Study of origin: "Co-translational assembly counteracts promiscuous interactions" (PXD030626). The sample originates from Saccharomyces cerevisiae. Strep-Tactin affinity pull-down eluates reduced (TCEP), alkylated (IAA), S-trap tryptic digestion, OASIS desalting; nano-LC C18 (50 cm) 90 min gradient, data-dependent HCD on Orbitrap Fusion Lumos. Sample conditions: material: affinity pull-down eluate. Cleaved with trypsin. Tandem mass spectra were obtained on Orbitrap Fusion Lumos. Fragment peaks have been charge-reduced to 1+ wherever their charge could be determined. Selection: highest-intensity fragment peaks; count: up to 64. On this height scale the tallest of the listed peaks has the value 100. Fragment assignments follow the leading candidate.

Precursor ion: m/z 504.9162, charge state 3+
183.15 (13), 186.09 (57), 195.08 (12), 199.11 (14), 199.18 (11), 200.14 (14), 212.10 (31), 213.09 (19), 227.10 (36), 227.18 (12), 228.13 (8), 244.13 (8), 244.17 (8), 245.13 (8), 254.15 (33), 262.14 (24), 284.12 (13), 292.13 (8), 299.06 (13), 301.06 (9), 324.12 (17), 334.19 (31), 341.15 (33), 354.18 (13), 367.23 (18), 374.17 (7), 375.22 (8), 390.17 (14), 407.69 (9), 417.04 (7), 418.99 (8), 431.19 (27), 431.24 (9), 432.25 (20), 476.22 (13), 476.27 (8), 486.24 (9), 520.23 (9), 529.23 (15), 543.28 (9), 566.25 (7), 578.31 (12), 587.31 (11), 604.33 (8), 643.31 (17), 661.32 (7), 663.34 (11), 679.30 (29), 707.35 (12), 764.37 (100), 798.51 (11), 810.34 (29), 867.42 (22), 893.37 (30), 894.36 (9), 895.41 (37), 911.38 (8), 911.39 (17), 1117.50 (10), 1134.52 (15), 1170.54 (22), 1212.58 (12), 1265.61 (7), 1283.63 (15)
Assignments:
ion	m/z
b2	186.09
b7	810.34
b6	679.30
y2	262.14
y5-NH3	587.31
y5	604.33
y3	375.22
y4	476.27
y2-H2O	244.13
Proposed peptide: ANILENMVQTLDK, carrying an aluminium ion in place of three protons (+23.958 Da) at an undetermined site [highly likely]